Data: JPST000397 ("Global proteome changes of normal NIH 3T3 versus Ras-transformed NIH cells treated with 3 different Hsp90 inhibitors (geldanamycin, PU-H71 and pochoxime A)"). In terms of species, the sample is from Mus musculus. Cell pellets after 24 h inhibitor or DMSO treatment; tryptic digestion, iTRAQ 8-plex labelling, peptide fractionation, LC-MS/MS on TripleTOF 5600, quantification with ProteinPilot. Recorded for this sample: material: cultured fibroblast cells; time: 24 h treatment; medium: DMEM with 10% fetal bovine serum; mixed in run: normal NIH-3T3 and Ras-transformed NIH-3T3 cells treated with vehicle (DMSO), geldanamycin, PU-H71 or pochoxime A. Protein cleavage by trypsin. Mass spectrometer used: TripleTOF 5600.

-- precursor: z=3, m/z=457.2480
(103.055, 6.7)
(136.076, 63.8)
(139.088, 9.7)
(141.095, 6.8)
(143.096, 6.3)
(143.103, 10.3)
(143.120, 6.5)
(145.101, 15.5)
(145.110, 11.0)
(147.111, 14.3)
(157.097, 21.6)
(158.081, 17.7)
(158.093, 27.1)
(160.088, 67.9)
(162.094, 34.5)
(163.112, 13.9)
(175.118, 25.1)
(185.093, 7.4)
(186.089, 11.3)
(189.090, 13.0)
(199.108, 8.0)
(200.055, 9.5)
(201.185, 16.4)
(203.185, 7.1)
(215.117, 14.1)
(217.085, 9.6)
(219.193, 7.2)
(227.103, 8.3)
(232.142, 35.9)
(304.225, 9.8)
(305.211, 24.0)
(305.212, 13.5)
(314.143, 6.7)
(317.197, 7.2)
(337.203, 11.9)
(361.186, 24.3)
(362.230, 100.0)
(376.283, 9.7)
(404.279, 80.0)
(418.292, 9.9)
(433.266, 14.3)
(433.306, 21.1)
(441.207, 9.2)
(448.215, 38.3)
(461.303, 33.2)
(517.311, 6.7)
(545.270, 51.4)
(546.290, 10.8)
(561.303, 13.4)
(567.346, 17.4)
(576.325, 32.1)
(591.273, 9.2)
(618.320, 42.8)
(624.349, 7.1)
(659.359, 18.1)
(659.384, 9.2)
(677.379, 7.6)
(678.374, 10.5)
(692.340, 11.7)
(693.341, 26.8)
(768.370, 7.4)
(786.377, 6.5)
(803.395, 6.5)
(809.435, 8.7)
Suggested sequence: (+304.21)-VYGQGLSEGR (0.99)
Modifications: an iTRAQ 8-plex tag on the N-terminus
Molecular formula: C52[13C]7H96N17[15N]O19
Monoisotopic mass: 1368.7304 Da
Error: -6.0 ppm
Share of listed intensity explained: 35%
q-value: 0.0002
Taxon: Mus musculus
Observed mass: 1368.722 Da
Order taken from the database: G3-Q4
Annotation: 136.076 is imm. Y | 158.093 is y1-17 | 175.118 is y1 | 215.117 is y2-17 | 232.142 is y2 | 305.212 is whole tag | 361.186 is y3 | 376.283 is a1 | 404.279 is b1 | 448.215 is y4 | 561.303 is y5 | 567.346 is b2 | 618.320 is y6 | 786.377 is y8-17 | 803.395 is y8 | 809.435 is b5